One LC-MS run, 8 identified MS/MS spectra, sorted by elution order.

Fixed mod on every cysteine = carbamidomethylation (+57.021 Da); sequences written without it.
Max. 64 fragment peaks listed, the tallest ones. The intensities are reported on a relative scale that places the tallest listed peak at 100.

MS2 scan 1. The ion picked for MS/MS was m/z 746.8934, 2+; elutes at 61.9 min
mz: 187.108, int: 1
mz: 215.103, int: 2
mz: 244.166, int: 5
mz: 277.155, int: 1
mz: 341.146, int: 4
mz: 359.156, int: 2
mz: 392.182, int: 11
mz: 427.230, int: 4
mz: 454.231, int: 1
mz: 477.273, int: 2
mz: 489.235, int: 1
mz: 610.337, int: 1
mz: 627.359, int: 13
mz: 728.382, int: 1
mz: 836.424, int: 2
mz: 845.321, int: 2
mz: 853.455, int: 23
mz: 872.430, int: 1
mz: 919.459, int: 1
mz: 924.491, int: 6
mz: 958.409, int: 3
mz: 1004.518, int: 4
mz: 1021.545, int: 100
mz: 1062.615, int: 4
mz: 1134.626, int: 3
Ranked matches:
- DVGSLPAPEPQQVR [90%]
Mods: none
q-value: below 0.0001
Taxon: Toxoplasma gondii
Neutral mass: 1491.772 Da
Fragment matches: 627.359 y5, 853.455 y7, 427.230 y7^2, 924.491 y8, 1021.545 y9, 1134.626 y10, 215.103 b2, 359.156 b4, 610.337 y5-NH3, 836.424 y7-NH3, 1004.518 y9-NH3, 341.146 b4-H2O, 454.231 b5-H2O, 187.108 a2

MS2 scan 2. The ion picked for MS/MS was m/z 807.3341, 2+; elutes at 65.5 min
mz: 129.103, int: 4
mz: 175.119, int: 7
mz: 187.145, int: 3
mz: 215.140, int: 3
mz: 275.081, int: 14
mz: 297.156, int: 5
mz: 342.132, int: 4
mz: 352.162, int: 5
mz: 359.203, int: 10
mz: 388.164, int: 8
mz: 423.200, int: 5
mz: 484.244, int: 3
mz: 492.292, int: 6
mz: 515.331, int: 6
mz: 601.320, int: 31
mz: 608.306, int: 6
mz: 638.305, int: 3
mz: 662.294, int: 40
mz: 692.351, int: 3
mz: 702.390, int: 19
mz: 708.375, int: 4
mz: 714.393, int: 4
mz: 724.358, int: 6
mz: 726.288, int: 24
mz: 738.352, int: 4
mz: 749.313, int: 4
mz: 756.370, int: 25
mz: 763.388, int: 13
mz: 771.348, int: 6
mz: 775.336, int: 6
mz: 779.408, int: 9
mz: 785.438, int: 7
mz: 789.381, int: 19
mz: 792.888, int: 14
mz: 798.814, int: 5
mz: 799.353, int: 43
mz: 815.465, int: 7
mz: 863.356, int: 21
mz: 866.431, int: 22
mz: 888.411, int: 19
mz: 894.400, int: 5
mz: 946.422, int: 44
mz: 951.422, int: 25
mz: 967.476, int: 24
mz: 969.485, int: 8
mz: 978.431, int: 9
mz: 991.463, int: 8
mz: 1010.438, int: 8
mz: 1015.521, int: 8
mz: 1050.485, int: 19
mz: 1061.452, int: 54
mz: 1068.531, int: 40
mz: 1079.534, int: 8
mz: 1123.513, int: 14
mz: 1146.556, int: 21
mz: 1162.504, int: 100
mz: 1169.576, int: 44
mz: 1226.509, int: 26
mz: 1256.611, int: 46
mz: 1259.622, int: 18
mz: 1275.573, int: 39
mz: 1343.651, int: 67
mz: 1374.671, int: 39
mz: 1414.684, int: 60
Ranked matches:
- NCLTDFHGMDM(ox)TR [85%]
Mods: oxidation on M11
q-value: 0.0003
Taxon: Toxoplasma gondii
Neutral mass: 1612.654 Da
Fragment matches: 175.119 y1, 423.200 y3, 726.288 y6, 863.356 y7, 1010.438 y8, 1226.509 y10, 275.081 b2, 388.164 b3, 359.203 y3-CH4SO, 662.294 y6-CH4SO, 799.353 y7-CH4SO, 946.422 y8-CH4SO, 1061.452 y9-CH4SO, 1162.504 y10-CH4SO, 1275.573 y11-CH4SO, 775.336 precursor-CH4SO^2, 798.814 precursor-NH3^2
Another precursor seems to contribute: VPASSTTTSASEGIFR (2+, m/z 805.91): 492.292 y4, 779.408 y7, 1068.531 y10, 1169.576 y11, 1256.611 y12, 1343.651 y13, 1414.684 y14

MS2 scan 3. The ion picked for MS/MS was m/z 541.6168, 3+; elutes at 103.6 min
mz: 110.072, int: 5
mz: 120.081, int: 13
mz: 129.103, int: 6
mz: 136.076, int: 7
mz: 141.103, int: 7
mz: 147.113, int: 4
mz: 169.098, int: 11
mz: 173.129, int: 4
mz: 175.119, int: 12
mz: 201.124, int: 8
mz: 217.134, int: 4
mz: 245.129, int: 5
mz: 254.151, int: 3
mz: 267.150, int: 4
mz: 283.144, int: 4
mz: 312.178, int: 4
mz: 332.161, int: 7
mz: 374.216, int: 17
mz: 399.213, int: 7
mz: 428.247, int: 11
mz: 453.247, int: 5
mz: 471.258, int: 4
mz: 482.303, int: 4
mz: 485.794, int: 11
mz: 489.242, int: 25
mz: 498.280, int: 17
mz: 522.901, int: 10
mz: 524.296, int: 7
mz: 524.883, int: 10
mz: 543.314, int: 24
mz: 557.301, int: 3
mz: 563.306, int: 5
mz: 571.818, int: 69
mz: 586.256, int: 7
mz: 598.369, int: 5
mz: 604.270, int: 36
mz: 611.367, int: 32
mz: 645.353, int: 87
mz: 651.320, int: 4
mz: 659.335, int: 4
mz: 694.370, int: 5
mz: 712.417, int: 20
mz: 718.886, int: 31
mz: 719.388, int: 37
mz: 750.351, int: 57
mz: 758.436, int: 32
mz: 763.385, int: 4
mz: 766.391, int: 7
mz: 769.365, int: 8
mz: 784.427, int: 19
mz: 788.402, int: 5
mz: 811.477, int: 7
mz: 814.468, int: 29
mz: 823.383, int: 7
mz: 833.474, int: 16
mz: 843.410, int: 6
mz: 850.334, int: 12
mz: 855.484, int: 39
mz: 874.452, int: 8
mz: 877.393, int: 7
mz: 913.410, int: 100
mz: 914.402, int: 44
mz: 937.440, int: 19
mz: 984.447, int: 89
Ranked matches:
- GEFFGDRPQTLSIR [99%]
Mods: none
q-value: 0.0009
Neutral mass: 1621.829 Da
Fragment matches: 175.119 y1, 485.794 y8^2, 571.818 y10^2, 645.353 y11^2, 718.886 y12^2, 563.306 y10-NH3^2, 120.081 imm F, 719.388 y12^2+i

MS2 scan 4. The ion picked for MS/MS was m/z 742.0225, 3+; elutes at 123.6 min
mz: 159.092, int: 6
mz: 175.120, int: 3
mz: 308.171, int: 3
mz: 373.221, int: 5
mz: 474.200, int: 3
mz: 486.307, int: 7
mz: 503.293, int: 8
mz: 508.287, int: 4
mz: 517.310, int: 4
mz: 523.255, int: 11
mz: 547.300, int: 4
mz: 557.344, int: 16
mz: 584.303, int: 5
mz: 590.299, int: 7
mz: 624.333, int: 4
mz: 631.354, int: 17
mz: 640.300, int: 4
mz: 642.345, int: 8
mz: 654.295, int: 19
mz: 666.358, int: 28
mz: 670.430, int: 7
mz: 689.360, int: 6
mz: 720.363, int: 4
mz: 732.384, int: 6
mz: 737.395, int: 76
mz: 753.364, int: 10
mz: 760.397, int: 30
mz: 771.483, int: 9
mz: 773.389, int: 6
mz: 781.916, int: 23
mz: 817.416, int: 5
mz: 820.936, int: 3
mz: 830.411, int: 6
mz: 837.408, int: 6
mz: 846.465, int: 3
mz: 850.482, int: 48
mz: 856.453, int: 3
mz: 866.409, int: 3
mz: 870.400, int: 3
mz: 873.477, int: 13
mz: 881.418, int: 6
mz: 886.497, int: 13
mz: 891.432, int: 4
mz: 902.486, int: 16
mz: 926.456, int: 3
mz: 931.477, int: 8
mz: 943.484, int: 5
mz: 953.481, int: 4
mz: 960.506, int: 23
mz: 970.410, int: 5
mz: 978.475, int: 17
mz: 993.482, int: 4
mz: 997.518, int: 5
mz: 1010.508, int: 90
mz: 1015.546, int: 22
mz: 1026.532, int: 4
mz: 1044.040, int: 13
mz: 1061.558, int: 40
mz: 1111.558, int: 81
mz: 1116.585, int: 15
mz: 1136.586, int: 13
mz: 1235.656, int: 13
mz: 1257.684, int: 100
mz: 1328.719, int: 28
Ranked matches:
- LSEIQAIEAGDSEQVMTGAM(ox)K [85%]
Mods: oxidation on M20
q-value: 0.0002
Neutral mass: 2223.046 Da
Fragment matches: 523.255 y5, 654.295 y6, 753.364 y7, 881.418 y8, 642.345 b6, 590.299 y6-CH4SO, 689.360 y7-CH4SO, 624.333 b6-H2O
Another precursor seems to contribute: GEWTCIAYSQLR (2+, m/z 742.36): 175.120 y1, 474.200 b4, 503.293 y4, 666.358 y5, 737.395 y6, 850.482 y7, 1010.508 y8, 1111.558 y9

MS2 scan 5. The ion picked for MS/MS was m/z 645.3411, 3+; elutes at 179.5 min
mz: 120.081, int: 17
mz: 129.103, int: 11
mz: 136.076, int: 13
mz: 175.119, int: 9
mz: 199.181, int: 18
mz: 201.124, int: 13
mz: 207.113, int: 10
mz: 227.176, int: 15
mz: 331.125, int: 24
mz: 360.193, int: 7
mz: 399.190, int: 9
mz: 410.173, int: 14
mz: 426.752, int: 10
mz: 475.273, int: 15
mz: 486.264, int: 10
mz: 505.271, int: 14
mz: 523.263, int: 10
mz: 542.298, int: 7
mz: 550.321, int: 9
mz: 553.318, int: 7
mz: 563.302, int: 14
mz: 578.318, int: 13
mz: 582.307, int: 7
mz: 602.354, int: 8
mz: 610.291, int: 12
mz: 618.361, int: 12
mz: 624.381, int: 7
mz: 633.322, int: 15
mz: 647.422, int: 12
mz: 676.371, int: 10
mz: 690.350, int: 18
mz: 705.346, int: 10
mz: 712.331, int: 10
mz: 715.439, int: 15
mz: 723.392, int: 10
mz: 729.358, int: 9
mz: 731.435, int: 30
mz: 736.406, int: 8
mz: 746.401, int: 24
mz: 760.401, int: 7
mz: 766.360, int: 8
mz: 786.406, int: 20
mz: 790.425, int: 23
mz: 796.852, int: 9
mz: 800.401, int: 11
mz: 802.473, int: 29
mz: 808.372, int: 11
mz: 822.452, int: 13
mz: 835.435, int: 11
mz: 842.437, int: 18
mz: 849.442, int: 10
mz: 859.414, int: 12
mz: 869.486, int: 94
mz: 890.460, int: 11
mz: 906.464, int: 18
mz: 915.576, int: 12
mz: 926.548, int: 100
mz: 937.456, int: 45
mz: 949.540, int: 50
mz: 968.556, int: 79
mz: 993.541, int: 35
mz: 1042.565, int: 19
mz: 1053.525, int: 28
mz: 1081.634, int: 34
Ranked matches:
- TNDIYVM(ox)LVSSAHGVALK [90%]
Mods: oxidation on M7
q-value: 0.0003
Taxon: Toxoplasma gondii
Neutral mass: 1933.001 Da
Fragment matches: 624.381 y6, 869.486 y9, 968.556 y10, 1081.634 y11, 331.125 b3, 129.103 y1-H2O, 360.193 int(VM(ox)L), 410.173 int(YVM(ox)), 523.263 int(IYVM(ox)), 136.076 imm Y

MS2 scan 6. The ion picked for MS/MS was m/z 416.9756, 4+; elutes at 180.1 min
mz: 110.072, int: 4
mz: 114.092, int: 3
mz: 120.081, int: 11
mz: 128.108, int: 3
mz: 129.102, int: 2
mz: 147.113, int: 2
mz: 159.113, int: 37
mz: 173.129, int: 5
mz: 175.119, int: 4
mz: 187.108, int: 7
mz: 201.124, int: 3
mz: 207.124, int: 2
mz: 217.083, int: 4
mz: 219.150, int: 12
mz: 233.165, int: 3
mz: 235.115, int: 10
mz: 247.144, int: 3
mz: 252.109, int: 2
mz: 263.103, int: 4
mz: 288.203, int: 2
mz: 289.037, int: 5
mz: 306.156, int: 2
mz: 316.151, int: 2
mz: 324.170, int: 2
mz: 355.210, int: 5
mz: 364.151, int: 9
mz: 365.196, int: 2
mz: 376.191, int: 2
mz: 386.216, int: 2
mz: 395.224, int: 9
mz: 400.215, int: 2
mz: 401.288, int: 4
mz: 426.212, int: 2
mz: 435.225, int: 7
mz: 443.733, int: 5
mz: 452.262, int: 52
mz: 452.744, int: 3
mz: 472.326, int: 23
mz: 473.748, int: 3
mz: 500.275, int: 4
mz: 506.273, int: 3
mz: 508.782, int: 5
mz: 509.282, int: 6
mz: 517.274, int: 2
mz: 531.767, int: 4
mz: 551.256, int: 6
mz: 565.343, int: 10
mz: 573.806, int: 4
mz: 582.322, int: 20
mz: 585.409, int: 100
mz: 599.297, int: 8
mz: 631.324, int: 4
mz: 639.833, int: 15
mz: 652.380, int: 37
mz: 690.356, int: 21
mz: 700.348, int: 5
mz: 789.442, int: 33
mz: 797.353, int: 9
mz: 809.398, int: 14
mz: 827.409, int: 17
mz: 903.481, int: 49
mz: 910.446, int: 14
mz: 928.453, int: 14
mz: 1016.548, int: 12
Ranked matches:
- SVVTDFLNHSLPHAK [99%]
Mods: none
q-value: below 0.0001
Taxon: Toxoplasma gondii
Neutral mass: 1663.873 Da
Fragment matches: 147.113 y1, 355.210 y3, 452.262 y4, 565.343 y5, 652.380 y6, 789.442 y7, 395.224 y7^2, 903.481 y8, 508.782 y9^2, 582.322 y10^2, 639.833 y11^2, 690.356 y12^2, 187.108 b2, 129.102 y1-H2O, 201.124 y2-NH3, 386.216 y7-H2O^2, 443.733 y8-NH3^2, 500.275 y9-NH3^2, 573.806 y10-NH3^2, 631.324 y11-NH3^2, 159.113 a2, 217.083 int(TD), 252.109 int(NH), 263.103 int(DF), 306.156 int(PHA), 316.151 int(VTD), 364.151 int(TDF), 365.196 int(LNH), 110.072 imm H, 120.081 imm F

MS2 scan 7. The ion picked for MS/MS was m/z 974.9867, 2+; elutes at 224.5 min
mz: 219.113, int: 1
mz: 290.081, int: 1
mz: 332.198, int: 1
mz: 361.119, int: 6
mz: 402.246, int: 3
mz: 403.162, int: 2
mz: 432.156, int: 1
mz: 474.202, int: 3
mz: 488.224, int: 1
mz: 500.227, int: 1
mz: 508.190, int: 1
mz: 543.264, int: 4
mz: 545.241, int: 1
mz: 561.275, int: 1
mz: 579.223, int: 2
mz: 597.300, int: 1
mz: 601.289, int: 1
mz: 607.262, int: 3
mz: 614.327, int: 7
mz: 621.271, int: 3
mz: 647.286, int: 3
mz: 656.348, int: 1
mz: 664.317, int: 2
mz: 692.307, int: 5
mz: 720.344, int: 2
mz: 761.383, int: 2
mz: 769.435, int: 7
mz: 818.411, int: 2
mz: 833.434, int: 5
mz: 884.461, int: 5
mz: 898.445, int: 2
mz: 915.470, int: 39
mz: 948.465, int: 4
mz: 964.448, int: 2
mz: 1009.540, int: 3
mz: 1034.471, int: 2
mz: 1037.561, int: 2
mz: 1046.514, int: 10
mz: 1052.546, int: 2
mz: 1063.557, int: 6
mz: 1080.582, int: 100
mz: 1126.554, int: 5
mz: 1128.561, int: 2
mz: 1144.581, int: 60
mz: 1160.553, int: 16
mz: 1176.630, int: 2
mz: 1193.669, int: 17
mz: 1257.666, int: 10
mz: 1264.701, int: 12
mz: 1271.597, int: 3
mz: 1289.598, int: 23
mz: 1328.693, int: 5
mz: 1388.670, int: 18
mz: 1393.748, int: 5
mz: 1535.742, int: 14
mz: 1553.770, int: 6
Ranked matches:
- AFICEALPVDLIGM(ox)NNR [99%]
Mods: oxidation on M14
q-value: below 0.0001
Taxon: Toxoplasma gondii
Neutral mass: 1947.959 Da
Fragment matches: 607.262 y5, 720.344 y6, 833.434 y7, 948.465 y8, 1144.581 y10, 1257.666 y11, 1328.693 y12, 219.113 b2, 332.198 b3, 621.271 b5, 692.307 b6, 543.264 y5-CH4SO, 769.435 y7-CH4SO, 884.461 y8-CH4SO, 1080.582 y10-CH4SO, 1193.669 y11-CH4SO, 1264.701 y12-CH4SO, 656.348 y12-NH3^2, 1393.748 y13-CH4SO, 1553.770 y14-CH4SO, 664.317 a6, 361.119 int(CEA), 474.202 int(ICEA)

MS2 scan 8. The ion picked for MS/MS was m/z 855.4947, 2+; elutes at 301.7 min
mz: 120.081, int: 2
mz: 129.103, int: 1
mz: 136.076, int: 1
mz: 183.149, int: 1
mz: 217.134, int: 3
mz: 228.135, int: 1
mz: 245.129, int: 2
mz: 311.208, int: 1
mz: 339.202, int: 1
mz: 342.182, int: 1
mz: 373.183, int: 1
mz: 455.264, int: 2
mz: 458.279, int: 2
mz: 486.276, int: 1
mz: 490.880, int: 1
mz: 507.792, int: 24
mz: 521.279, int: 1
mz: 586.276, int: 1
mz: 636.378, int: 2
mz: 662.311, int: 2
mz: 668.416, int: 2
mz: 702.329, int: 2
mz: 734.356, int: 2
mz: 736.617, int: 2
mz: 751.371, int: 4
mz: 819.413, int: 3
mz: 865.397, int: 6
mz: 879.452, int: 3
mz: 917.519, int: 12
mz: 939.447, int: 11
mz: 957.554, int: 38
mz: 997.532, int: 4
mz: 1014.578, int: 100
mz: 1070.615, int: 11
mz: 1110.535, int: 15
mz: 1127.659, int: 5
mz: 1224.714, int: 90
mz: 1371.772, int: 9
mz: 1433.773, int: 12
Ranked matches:
- AGLPFPLPPVASAAVFR [90%]
Mods: none
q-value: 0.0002
Taxon: Toxoplasma gondii
Neutral mass: 1708.975 Da
Fragment matches: 917.519 y9, 1014.578 y10, 507.792 y10^2, 1127.659 y11, 1224.714 y12, 1371.772 y13, 339.202 b4, 486.276 b5, 997.532 y10-NH3, 311.208 a4, 458.279 a5, 217.134 int(PF-CO), 245.129 int(PF), 342.182 int(PFP), 455.264 int(LPFP), 120.081 imm F

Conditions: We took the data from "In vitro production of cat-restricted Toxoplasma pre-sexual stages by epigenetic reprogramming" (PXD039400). The study's record names Homo sapiens and Toxoplasma gondii RH. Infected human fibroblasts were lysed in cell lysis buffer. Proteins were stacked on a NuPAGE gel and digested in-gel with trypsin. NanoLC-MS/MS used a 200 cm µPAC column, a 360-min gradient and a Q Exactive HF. Sample conditions: strain: RH AP2XII-1 mAID / AP2XI-2 mAID; material: infected human foreskin fibroblast cells; genotype: AP2XII-1 and AP2XI-2 conditional double knockdown (auxin-inducible degron); treatment: indole-3-acetic acid (AP2 depletion); time: 48 h; medium: DMEM with 10% fetal bovine serum. Digested with trypsin. Instrument | Q Exactive HF.